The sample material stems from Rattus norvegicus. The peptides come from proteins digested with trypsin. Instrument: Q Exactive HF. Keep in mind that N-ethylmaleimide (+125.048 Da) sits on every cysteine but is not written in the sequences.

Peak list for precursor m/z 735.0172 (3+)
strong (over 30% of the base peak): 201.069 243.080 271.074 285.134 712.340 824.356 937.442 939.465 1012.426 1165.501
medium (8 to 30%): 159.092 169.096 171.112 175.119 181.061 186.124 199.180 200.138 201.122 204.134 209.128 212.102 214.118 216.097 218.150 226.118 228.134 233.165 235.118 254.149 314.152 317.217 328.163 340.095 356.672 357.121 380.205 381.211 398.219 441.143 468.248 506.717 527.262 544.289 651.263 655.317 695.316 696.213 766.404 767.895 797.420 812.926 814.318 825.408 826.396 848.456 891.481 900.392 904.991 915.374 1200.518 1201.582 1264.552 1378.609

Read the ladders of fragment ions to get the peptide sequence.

The precursor at m/z 735.0172, charge 3+, has a neutral mass of 2202.030 Da.

In the y series, reading runs from the C-terminus and begins at water plus a proton (19.018):
y2 218.150: +199.132 = possibly A + K (order not shown)
y3 381.211: +163.061 = Y
y4 468.248: +87.037 = S
y6 824.356: +356.108 = possibly C(+125.05) + Q (order not shown)
y7 937.442: +113.086 = L/I
y8 1165.501: +228.059 = C(+125.05)
y9 1264.552: +99.051 = V
y10 1378.609: +114.057 = N
What remains between the final y ion and the whole peptide (MH+)? 824.43 = an open gap

b-ion series, N-terminus onward, starting at 1.007 (a proton):
b2 285.134: +284.127 = possibly F + H (order not shown)
b3 398.219: +113.085 = L/I
b4 527.262: +129.043 = E
b5 655.317: +128.055 = Q
b6 712.340: +57.023 = G
b8 939.465: +227.125 = possibly A + R, or L/I + N, or Q + V (order not shown)

Across the two ladders, b 712.340 to the complement of y 1378.609: 113.10 = L/I

What the steps support is [284.127 Da]LEQGLNVCL[356.108 Da]SY[199.132 Da]; they leave the rest open. Mass does not tell L from I, so L stands for either.

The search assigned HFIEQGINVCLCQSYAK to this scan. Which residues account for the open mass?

HF weighs 284.127, for the gap of 284.127.
C(+125.05)Q weighs 356.115, for the gap of 356.108.
AK weighs 199.132, for the gap of 199.132.
Calculated mass 2202.024 Da; observed 2202.030 Da.

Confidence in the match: 99%
Interpreted peaks:
218.150  y2 +AK
381.211  y3 +Y
468.248  y4 +S
824.356  y6 +CQ
937.442  y7 +L
1165.501  y8 +C
1264.552  y9 +V
1378.609  y10 +N
285.134  b2 +HF
398.219  b3 +I
527.262  b4 +E
655.317  b5 +Q
328.163  b5^2
712.340  b6 +G
356.672  b6^2
939.465  b8 +IN
200.138  y2-18
201.122  y2-17
380.205  b3-18
695.316  b6-17